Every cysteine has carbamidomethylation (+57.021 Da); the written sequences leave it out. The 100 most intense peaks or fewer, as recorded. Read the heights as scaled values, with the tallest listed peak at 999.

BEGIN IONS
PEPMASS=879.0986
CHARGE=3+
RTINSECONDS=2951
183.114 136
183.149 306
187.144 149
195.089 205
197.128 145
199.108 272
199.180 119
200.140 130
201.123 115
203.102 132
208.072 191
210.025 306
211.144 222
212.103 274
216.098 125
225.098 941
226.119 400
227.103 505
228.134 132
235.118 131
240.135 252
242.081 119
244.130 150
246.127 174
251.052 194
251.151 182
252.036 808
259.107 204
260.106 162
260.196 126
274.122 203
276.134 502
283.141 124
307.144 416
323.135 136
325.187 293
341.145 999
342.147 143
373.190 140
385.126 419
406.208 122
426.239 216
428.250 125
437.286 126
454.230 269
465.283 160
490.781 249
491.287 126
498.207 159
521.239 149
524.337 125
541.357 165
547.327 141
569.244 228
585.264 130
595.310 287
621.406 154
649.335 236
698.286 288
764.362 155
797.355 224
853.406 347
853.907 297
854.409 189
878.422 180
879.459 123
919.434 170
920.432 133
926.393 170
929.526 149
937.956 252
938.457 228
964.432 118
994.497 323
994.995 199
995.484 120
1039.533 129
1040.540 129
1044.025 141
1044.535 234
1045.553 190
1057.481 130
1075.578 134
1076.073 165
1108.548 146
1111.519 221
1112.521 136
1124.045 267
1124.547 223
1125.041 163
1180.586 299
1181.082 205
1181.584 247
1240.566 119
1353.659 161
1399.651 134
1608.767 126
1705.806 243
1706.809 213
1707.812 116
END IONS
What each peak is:
  541.357 y4
  937.956 y16^2+
  994.497 y17^2+
  1044.025 y18^2+
  1124.045 y19^2+
  1180.586 y20^2+
  276.134 b2
  524.337 y4-NH3
  1040.540 y8-NH3
  259.107 b2-NH3
  938.457 y16^2+ M+1
  994.995 y17^2+ M+1
  1044.535 y18^2+ M+1
  1124.547 y19^2+ M+1
  1125.041 y19^2+ M+2
  1181.082 y20^2+ M+1
  1181.584 y20^2+ M+2
First choice: FQLCVLSQNGQTMACNIEPLRR, probability 0.90
PTMs: only the fixed ones; Calculated mass: 2634.2829 Da; Precursor error: -3.4 ppm; Explained intensity: 18%; Bond coverage: 6 of 21; Neutral mass: 2634.274 Da; Residues whose order the peaks leave open: F1-Q2, S7-E18, P19-R22

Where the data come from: Organism: Xenopus laevis. Conditions of this sample: material: oocyte lysate, cross-linked, size-exclusion void-volume fractions; time: stage II oocyte. Proteins were proteolysed with trypsin. Spectra were acquired on Q Exactive.